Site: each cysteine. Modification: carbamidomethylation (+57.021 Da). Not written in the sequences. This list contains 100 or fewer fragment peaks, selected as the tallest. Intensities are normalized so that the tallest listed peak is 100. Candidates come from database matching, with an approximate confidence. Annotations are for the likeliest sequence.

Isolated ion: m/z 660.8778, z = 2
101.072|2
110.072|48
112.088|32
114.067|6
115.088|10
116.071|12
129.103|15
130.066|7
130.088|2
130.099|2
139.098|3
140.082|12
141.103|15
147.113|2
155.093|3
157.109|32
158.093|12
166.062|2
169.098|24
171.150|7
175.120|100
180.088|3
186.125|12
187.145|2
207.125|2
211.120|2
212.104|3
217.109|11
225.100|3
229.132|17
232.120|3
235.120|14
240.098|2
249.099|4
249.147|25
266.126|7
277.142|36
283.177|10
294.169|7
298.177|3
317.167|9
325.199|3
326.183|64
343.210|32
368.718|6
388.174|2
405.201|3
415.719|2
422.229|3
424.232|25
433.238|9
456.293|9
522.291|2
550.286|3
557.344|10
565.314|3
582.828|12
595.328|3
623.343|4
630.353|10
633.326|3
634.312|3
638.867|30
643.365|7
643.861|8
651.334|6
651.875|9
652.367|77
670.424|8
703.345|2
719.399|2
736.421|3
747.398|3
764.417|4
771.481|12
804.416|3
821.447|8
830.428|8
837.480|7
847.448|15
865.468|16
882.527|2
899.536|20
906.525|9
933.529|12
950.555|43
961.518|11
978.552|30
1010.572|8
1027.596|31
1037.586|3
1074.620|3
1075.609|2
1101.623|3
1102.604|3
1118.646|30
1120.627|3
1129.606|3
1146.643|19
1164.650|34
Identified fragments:
m/z 101.072: Q immonium
m/z 110.072: H immonium
m/z 112.088: R-NH3 immonium
m/z 141.103: int(PA-CO)
m/z 157.109: y(1)-H2O
m/z 158.093: y(1)-NH3
m/z 169.098: int(PA)
m/z 175.120: y(1)
m/z 229.132: y(2)-NH3
m/z 266.126: int(HQ)
m/z 277.142: b(2)-NH3
m/z 294.169: b(2)
m/z 317.167: b(5)-H2O²⁺
m/z 325.199: y(3)-H2O
m/z 326.183: y(3)-NH3
m/z 343.210: y(3)
m/z 405.201: b(3)-NH3
m/z 422.229: b(3)
m/z 424.232: b(7)-H2O²⁺
m/z 433.238: b(7)²⁺
m/z 456.293: y(4)
m/z 522.291: a(4)
m/z 550.286: b(4)
m/z 557.344: y(5)
m/z 565.314: b(10)-NH3²⁺
m/z 582.828: y(10)²⁺
m/z 623.343: a(5)
m/z 633.326: b(5)-H2O
m/z 634.312: b(5)-NH3
m/z 651.334: b(5)
m/z 651.875: prec-H2O²⁺
m/z 652.367: prec-NH3²⁺
m/z 670.424: y(6)
m/z 736.421: a(6)
m/z 747.398: b(6)-NH3
m/z 764.417: b(6)
m/z 771.481: y(7)
m/z 847.448: b(7)-H2O
m/z 865.468: b(7)
m/z 899.536: y(8)
m/z 950.555: a(8)
m/z 961.518: b(8)-NH3
m/z 978.552: b(8)
m/z 1010.572: y(9)-NH3
m/z 1027.596: y(9)
m/z 1075.609: b(9)
m/z 1118.646: a(10)
m/z 1129.606: b(10)-NH3
m/z 1146.643: b(10)
m/z 1164.650: y(10)
Candidate peptides: {"RHQQTITIPAR": "99%"}
Modified residues: none
Theoretical neutral mass: 1319.7422 Da
Intensity explained: 74%
Bonds covered: 10 of 10
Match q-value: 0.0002
Organism: Bos taurus
Neutral mass: 1319.741 Da
Residues whose order the peaks leave open: none

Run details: This sample is of Homo sapiens origin. Proteins were digested with trypsin. Which instrument and fragmentation? Q Exactive and HCD.